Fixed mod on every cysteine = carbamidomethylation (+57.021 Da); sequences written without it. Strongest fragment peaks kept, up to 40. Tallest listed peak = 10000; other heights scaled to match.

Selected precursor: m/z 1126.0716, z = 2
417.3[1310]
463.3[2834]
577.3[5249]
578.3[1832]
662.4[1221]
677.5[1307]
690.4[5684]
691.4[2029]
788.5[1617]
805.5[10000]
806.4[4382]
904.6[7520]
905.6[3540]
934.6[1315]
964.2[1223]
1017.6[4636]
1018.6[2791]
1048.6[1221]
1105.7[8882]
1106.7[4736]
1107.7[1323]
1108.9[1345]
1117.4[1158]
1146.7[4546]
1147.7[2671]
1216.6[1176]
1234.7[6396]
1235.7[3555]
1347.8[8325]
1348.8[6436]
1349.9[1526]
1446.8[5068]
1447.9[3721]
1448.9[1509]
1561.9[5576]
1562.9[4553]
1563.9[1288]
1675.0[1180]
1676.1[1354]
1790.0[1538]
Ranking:
- [Acetyl]-ADVDLHKRAGELTQEELER - speculative, 30%
- something unlisted - fair, 70%
Measured neutral mass: 2250.129 Da
Assigned peaks:
417.3 → y3
904.6 → y7
905.6 → y7 isotope
1017.6 → y8
1018.6 → y8 isotope
1048.6 → b9
1105.7 → b10
1106.7 → b10 isotope
1117.4 → precursor-H2O++
1146.7 → y9
1147.7 → y9 isotope
1216.6 → b11-H2O
1234.7 → b11
1235.7 → b11 isotope
1347.8 → b12
1348.8 → b12 isotope

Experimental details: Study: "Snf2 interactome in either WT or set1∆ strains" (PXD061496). Sample: Saccharomyces cerevisiae. Recorded for this sample: material: Snf2-GFP affinity purification; extract: GFP nanobody pull-down, in-gel trypsin digest. The digesting enzyme was trypsin. Instrument = Orbitrap Fusion. Fragments were measured at unit resolution, so match them within 0.5 m/z.